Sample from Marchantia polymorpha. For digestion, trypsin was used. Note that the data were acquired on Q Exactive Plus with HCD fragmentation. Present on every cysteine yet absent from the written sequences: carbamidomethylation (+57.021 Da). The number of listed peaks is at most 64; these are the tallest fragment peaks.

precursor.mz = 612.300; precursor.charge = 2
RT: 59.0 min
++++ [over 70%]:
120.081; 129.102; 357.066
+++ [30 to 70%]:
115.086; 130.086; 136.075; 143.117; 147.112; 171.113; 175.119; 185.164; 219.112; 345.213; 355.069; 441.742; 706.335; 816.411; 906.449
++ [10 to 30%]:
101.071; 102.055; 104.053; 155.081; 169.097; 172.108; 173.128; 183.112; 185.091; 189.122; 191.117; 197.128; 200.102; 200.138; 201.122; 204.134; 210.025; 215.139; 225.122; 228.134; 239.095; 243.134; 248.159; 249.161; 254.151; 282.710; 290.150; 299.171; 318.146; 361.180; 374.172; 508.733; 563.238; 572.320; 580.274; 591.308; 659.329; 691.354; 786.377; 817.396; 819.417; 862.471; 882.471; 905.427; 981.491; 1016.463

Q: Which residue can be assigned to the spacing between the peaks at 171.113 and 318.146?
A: It works out to 147.033, which fits methionine (M) with oxidation (residue mass 147.035).

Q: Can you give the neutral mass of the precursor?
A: Computed: 1222.585 Da. Method: (m/z − 1.00728) × 2.

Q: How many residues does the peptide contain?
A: It contains 11 residues.

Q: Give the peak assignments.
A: 175.119 -> y(1); 591.308 -> y(5); 706.335 -> y(6); 819.417 -> y(7); 906.449 -> y(8); 171.113 -> b(2); 318.146 -> b(3); 254.151 -> b(3)-CH4SO; 143.117 -> a(2); 290.150 -> a(3); 104.053 -> imm. M

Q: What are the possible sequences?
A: {"LGM[+15.9949]SLDDLTSR": 0.99}

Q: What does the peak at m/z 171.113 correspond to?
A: It is b(2) at m/z 171.113: the first 2 residues (LG), charge 1+.

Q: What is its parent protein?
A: CCHC-type domain-containing protein (AXG93_2415s1580, A0A176VXF6), residues 11 to 21.

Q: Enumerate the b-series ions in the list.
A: b2 and b3.